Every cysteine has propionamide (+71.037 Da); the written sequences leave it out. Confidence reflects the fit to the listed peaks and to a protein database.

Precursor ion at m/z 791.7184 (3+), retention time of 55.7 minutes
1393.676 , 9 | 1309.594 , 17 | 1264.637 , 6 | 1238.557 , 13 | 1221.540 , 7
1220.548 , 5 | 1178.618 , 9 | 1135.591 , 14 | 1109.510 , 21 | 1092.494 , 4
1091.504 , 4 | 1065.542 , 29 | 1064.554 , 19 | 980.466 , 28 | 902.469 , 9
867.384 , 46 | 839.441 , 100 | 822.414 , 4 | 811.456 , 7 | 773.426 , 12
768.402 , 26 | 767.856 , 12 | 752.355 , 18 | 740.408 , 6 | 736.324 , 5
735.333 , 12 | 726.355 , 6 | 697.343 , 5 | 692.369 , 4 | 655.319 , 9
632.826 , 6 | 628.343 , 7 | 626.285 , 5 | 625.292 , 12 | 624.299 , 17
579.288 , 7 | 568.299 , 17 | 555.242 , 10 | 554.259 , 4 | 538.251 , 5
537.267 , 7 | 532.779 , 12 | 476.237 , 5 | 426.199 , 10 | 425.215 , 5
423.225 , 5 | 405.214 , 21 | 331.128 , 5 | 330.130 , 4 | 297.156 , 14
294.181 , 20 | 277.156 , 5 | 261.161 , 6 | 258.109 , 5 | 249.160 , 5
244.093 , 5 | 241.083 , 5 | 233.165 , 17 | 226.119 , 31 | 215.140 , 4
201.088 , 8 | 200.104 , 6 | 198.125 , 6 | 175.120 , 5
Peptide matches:
- FLQEHLAPQAQ(+0.98)EIDQSNEFK (very strong)
PTMs: deamidation on Q11 | Molecular formula: C105H157N27O36 | Precursor error: +2.1 ppm | Explained intensity: 79% | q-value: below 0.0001 | Species: Bos taurus | Order not shown by the fragments: F1-L2, Q3-H5, P8-Q9, F19-K20
Labelled peaks:
b7+	839.441
y7+	867.384
internal PQ	226.119
y8+	980.466
b6+	768.402
y3-H2O+	405.214
y9+	1109.510
y2+	294.181
b9+	1064.554
y6+	752.355
y5+	624.299
a2+	233.165
b10++	568.299
y11+	1309.594
internal APQ	297.156
b10+	1135.591
y10+	1238.557
b9++	532.779
y6-NH3+	735.333
y13++	767.856
internal PQAQ(+0.98)	426.199
internal PQAQ(+0.98)E	555.242
b5+	655.319
b12+	1393.676
internal AQ(+0.98)	201.088
y4+	537.267
b11++	632.826
b2+	261.161
a6+	740.408
b11+	1264.637
internal PQ-CO	198.125
internal QA	200.104
y3+	423.225
y10-H2O+	1220.548
y2-NH3+	277.156
internal QE	258.109
b12++	697.343
internal DQ	244.093
internal AQ(+0.98)E	330.130
y9-NH3+	1092.494
y9-H2O+	1091.504
b7-NH3+	822.414

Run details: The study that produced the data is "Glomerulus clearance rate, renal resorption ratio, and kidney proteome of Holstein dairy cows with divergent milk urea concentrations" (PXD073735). The sample analysed here came from Bos taurus. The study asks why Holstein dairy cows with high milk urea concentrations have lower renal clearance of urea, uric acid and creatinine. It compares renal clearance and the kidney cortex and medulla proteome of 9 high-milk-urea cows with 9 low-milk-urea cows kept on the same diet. Proteins were subjected to digestion with trypsin. The experiment used Q Exactive HF as its mass spectrometer.